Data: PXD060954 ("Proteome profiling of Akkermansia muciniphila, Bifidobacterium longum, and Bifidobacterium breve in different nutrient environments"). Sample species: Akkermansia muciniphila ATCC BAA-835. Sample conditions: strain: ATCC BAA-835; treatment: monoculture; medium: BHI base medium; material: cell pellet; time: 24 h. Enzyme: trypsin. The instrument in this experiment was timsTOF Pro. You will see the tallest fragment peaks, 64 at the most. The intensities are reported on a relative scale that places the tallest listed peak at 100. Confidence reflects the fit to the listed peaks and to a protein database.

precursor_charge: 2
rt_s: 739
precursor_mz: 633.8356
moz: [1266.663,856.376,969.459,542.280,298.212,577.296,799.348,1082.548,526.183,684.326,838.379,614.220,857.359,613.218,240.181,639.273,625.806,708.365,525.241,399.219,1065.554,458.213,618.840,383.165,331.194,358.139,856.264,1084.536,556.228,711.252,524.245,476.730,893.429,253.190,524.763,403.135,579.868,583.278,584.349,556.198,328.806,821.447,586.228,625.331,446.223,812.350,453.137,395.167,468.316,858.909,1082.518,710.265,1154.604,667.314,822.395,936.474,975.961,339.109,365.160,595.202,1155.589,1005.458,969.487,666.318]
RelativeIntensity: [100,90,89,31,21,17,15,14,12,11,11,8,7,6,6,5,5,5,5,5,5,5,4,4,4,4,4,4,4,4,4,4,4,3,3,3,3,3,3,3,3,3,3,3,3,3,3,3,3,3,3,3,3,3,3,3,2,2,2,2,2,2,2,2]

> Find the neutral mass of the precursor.
From (m/z − 1.00728) × 2 we get 1265.657 Da.

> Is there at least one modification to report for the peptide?
No, nothing to report.

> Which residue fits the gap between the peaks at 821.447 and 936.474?
It works out to 115.027, which fits aspartate (D) (residue mass 115.027).

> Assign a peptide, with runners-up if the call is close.
IAIIGDTHDSPK
Estimated confidence: 0.99

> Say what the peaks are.
- 331.194: y3
- 446.223: y4
- 583.278: y5
- 684.326: y6
- 799.348: y7
- 856.376: y8
- 969.459: y9
- 1082.548: y10
- 577.296: y11++
- 298.212: b3
- 468.316: b5
- 821.447: b8
- 936.474: b9
- 666.318: y6-H2O
- 625.331: parent-NH3++
- 1266.663: parent